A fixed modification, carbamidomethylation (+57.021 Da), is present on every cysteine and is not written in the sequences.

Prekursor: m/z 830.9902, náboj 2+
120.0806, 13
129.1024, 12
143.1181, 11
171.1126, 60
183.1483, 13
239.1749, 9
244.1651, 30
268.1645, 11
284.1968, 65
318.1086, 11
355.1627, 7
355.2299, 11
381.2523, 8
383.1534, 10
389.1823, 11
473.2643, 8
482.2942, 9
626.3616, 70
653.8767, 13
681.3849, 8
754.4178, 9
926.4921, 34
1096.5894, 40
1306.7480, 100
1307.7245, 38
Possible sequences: {"AVLAPLGLTAQPPVGTR": 0.90}
Mods: none
Elemental formula: C75H129N21O21
Error: -0.8 ppm
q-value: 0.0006
Observed mass: 1659.966 Da
Order not shown by the fragments: A1-V2, P5-A10, P12-R17
Assignments: a2 at 143.1181, b2 at 171.1126, internal-PLG at 268.1645, b3 at 284.1968, b4 at 355.2299, internal-VLAP at 381.2523, internal-PLGLT at 482.2942, y6 at 626.3616, y13++ at 653.8767, y7 at 754.4178, y13 at 1306.7480

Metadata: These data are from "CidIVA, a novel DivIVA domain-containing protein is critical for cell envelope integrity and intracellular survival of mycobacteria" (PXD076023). Experimental condition: organism: Mycobacterium smegmatis; material: cell lysate immunoprecipitate; treatment: anti-FLAG pull-down; time: 12 h growth. The protease here was trypsin. The fragmentation method was HCD, and the measurements were made on orbitrap.